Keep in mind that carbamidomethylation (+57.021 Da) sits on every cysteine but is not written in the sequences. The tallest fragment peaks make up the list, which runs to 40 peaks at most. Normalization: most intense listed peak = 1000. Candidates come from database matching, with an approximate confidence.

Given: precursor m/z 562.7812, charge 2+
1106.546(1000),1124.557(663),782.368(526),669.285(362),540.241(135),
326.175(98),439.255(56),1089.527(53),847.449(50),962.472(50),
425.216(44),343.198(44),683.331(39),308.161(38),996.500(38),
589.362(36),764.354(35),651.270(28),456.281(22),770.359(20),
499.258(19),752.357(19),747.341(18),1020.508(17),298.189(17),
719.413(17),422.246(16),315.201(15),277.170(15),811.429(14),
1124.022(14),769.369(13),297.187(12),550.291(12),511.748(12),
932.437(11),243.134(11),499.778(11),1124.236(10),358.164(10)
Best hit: QK(hib)LEDSYR, 90%
Modified residues: hydroxyisobutyrylation on K2
Mass error: -2.8 ppm
Share of listed intensity explained: 60%
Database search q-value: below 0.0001
Source protein: Spectrin alpha chain, non-erythrocytic 1 (Sptan1, P16546)
Position in protein: 38-45
Peak assignments:
mz,ion
243.13,internal-LE
315.20,a2
326.18,b2-NH3
343.20,b2
425.22,y3
439.26,b3-NH3
456.28,b3
540.24,y4
651.27,y5-H2O
669.29,y5
683.33,b5-NH3
764.35,y6-H2O
769.37,b6-H2O
770.36,b6-NH3
782.37,y6
932.44,b7-H2O
996.50,y7
1124.56,p

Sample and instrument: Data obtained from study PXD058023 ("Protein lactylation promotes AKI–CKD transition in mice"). This one is from Mus musculus. Experimental condition: material: kidney. Proteins were proteolysed with trypsin. The instrument was timsTOF Pro. These are deconvoluted peaks, so an ion of higher charge, the precursor included, can appear at its 1+ m/z.